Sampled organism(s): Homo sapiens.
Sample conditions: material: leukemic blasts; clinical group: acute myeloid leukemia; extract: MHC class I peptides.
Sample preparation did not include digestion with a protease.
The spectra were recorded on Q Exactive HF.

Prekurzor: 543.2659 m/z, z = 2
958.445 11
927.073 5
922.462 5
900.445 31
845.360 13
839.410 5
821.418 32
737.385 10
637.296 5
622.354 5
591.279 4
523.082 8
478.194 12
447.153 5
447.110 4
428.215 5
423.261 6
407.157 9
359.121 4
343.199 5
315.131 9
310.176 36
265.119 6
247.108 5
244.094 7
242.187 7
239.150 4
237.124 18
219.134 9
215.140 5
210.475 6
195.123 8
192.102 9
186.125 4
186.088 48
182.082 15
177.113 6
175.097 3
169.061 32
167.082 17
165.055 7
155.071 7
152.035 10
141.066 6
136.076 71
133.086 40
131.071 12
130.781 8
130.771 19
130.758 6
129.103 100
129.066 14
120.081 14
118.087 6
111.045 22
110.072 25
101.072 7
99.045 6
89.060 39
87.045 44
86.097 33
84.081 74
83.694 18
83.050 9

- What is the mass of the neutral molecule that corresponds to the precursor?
  1084.517 Da, from (m/z − 1.00728) × 2.

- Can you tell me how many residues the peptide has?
  It contains 9 residues.

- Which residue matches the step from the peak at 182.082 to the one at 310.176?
  The residue matching the gap of 128.094 is lysine (K), residue mass 128.095.

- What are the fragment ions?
  182.08 (y1 +Y) | 310.18 (y2 +K) | 423.26 (y3 +L) | 622.35 (y5 +QA) | 737.39 (y6 +D) | 900.45 (y7 +Y) | 186.09 (b2 +GQ) | 169.06 (b2-17) | 447.15 (b4-17) | 315.13 (int. DQA) | 407.16 (int. QYD) | 428.22 (int. DQAL) | 478.19 (int. YDQA) | 84.08 (immonium K-17) | 86.10 (immonium L/I) | 101.07 (immonium Q) | 136.08 (immonium Y)

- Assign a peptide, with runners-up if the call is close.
  GQYDQALKY, probability 0.99

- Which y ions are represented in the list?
  y1, y2, y3, y5, y6 and y7.

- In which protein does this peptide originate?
  Tetratricopeptide repeat protein 24 (TTC24, A2A3L6), residues 367 to 375.

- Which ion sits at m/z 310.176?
  mz=310.176; ion=y2; description=the last 2 residues (KY), charge 1+